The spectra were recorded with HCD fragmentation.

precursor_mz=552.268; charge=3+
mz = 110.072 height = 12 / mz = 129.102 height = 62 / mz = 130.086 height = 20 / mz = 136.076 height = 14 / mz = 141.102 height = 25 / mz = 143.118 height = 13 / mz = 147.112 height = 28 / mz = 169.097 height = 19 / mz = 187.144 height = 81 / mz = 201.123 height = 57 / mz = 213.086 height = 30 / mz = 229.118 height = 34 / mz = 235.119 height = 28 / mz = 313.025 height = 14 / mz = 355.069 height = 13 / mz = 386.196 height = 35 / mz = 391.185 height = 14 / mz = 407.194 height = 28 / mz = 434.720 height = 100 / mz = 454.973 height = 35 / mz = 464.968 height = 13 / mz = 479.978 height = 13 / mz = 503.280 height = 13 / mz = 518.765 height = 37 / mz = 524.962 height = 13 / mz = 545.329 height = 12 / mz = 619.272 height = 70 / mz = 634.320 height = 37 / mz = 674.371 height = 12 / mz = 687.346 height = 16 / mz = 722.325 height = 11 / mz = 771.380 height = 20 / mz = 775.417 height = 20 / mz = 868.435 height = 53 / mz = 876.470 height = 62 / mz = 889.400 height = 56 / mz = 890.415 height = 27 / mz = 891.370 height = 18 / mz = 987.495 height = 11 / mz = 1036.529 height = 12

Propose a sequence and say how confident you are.
KYDPDPAPHMENLK - very high, 99%

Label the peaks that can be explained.
110.072 (imm H); 129.102 (y1-H2O); 130.086 (y1-NH3); 136.076 (imm Y); 141.102 (internal PA-CO); 147.112 (y1); 169.097 (internal PA); 213.086 (internal DP); 235.119 (internal PH); 386.196 (y6(2+)); 407.194 (b3); 434.720 (y7(2+)); 503.280 (y4); 518.765 (y9(2+)); 619.272 (b5); 634.320 (y5); 722.325 (internal PHMENL); 771.380 (y6); 868.435 (y7); 1036.529 (y9)

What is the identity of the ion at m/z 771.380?
Identity of m/z 771.380: y6 - the last 6 residues (HMENLK), charge 1+.

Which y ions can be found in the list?
y1, y4, y5, y6, y7 and y9.

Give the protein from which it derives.
Kinetochore-associated protein NSL1 homolog (NSL1, Q96IY1), residues 161 to 174.